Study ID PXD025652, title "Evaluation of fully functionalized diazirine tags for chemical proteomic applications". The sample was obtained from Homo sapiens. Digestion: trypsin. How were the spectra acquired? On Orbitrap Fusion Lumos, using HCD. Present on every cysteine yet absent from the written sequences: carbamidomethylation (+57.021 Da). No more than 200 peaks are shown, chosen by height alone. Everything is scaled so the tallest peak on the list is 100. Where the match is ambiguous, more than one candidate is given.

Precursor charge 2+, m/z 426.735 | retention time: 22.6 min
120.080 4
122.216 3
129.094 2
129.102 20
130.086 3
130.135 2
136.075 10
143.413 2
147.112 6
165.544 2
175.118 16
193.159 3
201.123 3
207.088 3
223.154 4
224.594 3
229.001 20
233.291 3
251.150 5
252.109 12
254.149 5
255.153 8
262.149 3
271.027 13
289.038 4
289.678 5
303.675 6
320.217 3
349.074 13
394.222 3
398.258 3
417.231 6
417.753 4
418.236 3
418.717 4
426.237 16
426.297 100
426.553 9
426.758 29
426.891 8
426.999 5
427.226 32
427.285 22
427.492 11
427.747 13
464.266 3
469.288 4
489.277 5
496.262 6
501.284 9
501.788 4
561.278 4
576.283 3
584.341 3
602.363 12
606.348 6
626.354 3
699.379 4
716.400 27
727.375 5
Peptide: unknown
Precursor neutral mass: 851.455 Da